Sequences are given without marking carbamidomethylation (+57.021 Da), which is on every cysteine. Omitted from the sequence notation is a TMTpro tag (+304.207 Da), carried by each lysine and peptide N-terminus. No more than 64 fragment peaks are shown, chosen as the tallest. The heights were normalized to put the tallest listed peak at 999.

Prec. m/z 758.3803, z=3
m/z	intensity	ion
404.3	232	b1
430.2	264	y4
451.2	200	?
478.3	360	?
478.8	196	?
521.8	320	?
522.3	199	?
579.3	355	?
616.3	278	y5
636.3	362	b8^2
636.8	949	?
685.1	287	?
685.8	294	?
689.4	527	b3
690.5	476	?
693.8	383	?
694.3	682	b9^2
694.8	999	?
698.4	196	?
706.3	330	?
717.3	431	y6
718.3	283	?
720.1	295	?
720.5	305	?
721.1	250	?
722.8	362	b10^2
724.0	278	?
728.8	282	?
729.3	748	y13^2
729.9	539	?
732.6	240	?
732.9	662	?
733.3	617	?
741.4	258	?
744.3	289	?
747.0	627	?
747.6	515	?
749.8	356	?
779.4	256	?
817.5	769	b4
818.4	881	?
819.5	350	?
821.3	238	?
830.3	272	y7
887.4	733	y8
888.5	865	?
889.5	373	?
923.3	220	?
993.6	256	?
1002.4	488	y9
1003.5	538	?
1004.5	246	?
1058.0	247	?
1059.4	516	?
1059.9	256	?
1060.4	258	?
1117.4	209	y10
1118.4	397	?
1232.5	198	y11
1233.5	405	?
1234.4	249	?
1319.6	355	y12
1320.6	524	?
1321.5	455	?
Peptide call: VWVQHSDDDGLTWSAPR [very high]
Chemical formula: C95[13C]7H150N26[15N]2O31; Theoretical neutral mass: 2272.1197 Da; Mass error: -0.3 ppm; Share of listed intensity explained: 27%; From protein: exo-alpha-sialidase (KY5_2262c, A0A291Q664); Measured neutral mass: 2272.119 Da; Residues the ladder does not order: W2-V3, S14-R17

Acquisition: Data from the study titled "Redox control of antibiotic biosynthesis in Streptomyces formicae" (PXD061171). Sample organism: Streptomyces formicae. Experimental condition: material: whole-cell biomass; medium: SFM agar; time: 5 days growth. Protease used: trypsin. Which instrument and fragmentation? Orbitrap Eclipse and CID. Fragment masses are of low resolution, good to about 0.5 m/z.